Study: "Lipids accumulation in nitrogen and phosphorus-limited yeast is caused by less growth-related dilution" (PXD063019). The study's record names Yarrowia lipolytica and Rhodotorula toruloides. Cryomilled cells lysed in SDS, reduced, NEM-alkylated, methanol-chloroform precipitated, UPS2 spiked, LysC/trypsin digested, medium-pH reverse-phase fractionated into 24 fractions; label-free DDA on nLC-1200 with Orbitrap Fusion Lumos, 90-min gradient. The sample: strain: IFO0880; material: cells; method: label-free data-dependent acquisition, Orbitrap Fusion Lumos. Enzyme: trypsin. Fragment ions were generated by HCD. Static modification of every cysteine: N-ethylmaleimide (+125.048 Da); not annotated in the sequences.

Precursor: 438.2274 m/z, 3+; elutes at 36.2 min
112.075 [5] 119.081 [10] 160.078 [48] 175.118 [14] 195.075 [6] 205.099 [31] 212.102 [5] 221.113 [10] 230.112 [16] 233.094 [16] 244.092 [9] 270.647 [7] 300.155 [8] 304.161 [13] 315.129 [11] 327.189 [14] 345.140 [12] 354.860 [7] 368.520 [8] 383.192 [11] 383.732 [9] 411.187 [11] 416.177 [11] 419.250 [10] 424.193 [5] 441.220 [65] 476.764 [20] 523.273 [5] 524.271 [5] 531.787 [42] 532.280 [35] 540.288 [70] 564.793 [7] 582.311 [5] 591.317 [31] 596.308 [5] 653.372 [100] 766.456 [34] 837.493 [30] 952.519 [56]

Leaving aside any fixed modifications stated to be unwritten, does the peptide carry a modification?
Modifications to report: none.

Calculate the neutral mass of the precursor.
1311.660 Da = 3 × (m/z − 1.00728).

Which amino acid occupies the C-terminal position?
Arginine, written R.

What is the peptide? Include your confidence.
{"MTQDAILVHER": "99%"}

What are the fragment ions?
175.12 y1+ | 205.10 a2+ | 212.10 internal TQ-H2O | 221.11 y3++ | 230.11 internal TQ | 233.09 b2+ | 244.09 internal QD | 270.65 y4++ | 300.16 internal DAI | 304.16 y2+ | 315.13 internal QDA | 327.19 y5++ | 345.14 internal TQD | 383.73 y6++ | 416.18 internal TQDA | 419.25 y7++ | 424.19 y3-NH3+ | 441.22 y3+ | 476.76 y8++ | 531.79 y9-H2O++ | 532.28 y9-NH3++ | 540.29 y4+ | 582.31 y10-H2O++ | 591.32 y10++ | 653.37 y5+ | 766.46 y6+ | 837.49 y7+ | 952.52 y8+

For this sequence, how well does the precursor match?
Calculated m/z 438.2274 implies an error of -0.1 ppm.

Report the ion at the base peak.
For m/z 653.372, the assignment is y5+: the last 5 residues (LVHER), charge 1+.